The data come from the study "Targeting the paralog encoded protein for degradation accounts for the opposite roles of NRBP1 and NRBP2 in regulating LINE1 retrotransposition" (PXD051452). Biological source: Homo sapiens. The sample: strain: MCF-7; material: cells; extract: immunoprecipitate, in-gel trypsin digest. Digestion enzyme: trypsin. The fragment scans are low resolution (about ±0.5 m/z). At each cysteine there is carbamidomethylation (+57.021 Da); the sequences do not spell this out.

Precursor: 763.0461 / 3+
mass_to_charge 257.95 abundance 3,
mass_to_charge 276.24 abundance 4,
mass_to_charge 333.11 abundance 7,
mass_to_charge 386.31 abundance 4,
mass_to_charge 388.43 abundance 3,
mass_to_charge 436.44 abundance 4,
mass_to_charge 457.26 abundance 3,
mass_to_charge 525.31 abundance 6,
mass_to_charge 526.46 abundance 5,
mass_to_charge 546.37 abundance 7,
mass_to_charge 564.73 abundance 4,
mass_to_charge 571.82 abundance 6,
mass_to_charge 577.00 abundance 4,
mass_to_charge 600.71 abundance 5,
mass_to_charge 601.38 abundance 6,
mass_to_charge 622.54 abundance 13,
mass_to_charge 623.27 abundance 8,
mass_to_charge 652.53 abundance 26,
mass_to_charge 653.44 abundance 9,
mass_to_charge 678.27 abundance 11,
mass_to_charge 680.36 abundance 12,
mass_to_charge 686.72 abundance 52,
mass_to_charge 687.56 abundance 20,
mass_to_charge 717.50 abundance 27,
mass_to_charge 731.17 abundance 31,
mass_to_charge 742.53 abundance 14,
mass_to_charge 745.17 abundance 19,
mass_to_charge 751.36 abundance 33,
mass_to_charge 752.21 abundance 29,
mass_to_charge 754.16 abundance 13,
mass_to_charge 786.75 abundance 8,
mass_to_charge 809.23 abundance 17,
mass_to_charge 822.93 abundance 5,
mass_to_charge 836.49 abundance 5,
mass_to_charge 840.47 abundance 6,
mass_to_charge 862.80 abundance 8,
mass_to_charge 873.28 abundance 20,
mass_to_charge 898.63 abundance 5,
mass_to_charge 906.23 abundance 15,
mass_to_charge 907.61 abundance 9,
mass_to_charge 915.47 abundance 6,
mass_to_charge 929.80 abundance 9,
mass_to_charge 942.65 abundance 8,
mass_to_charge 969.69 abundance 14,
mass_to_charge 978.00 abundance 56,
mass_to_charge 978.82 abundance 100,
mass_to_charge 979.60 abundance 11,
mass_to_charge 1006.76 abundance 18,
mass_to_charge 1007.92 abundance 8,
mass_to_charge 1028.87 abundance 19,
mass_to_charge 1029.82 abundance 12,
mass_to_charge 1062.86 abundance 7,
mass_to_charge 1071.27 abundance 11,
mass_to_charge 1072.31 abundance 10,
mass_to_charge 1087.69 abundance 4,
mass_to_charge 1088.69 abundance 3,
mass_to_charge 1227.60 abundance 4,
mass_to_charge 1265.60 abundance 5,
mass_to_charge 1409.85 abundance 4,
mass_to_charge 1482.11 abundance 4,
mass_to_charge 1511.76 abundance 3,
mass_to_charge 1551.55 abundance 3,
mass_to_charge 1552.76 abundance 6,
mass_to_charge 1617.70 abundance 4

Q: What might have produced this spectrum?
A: CATPLKDEERAEEIVAAQEK
Confidence in the match: 0.99
Other contenders: none in contention

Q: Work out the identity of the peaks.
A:
* 276.24 = y2
* 333.11 = b3
* 386.31 = y3-H2O
* 457.26 = y4-H2O
* 525.31 = b5-H2O
* 546.37 = y5
* 600.71 = b10²⁺
* 622.54 = y11²⁺
* 652.53 = y17³⁺
* 678.27 = y12-H2O²⁺ or y12-NH3²⁺
* 680.36 = y18-H2O³⁺ or y18-NH3³⁺
* 686.72 = y12²⁺
* 742.53 = y13-H2O²⁺
* 751.36 = y13²⁺
* 809.23 = y14²⁺
* 862.80 = b15-H2O²⁺ or b15-NH3²⁺
* 873.28 = y15²⁺
* 915.47 = b8
* 929.80 = y16²⁺
* 942.65 = b17²⁺
* 978.00 = y17²⁺
* 1006.76 = b18²⁺
* 1028.87 = y18²⁺
* 1071.27 = b19²⁺
* 1087.69 = y10
* 1088.69 = y10 M+1
* 1511.76 = b13-H2O

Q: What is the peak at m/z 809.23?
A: The ion observed at m/z 809.23 is y14²⁺. It represents the last 14 residues (DEERAEEIVAAQEK), charge 2+.

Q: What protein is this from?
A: Transformation/transcription domain-associated protein (TRRAP, Q9Y4A5), residues 1217 to 1236.

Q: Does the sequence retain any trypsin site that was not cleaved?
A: The peptide has 2, after K6 and R10.